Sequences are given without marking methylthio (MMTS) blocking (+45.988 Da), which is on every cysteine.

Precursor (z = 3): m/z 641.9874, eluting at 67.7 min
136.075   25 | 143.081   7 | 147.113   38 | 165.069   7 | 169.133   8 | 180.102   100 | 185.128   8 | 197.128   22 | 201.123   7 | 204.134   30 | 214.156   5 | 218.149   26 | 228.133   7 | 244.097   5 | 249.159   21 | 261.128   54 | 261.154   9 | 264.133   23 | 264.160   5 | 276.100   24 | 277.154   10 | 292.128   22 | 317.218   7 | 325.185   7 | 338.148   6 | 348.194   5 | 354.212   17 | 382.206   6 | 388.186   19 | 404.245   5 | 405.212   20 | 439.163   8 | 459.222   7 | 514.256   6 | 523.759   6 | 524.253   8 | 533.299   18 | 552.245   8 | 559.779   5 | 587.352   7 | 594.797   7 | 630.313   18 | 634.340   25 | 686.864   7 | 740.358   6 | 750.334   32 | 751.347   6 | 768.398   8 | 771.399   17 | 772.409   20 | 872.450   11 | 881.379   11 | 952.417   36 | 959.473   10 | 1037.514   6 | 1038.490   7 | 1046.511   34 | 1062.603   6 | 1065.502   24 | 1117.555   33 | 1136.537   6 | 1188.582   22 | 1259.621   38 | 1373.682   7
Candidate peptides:
* IM(+15.99)QYIAAASSTHTESIGK | high
Chemical formula: C82H134N22O29S
Theoretical neutral mass: 1922.9408 Da
Backbone bonds with an ion: 16 of 17
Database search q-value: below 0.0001
From protein: Myosin-5 (MYO5, Q04439)
Neutral mass: 1922.940 Da
Order not shown by the fragments: I1-M2
Assigned peaks:
mz,ion
136.08,imm(Y)
143.08,int AA
147.11,y1
185.13,int IA
197.13,b2-CH4SO
201.12,int SI
204.13,y2
249.16,int YI-CO
261.13,b2
264.13,int QY-CO
276.10,int M(+15.99)Q
277.15,int YI
292.13,int QY
317.22,y3
325.19,b3-CH4SO
348.19,int YIA
404.25,y4
405.21,int QYI
439.16,int M(+15.99)QY
523.76,y10^2+
524.25,a4
533.30,y5
552.25,b4
594.80,y12^2+
630.31,y13^2+
634.34,y6
686.86,y14^2+
768.40,y15^2+
771.40,y7
872.45,y8
959.47,y9
1046.51,y10
1117.56,y11
1136.54,b11-NH3
1188.58,y12
1259.62,y13

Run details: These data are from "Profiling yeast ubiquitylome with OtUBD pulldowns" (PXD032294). The sample under study is from Saccharomyces cerevisiae. Conditions of this sample: material: whole cell lysate, affinity pulldown eluate; medium: YPD; time: mid-exponential phase. Proteins were proteolysed with trypsin. The experiment used Q Exactive as its mass spectrometer.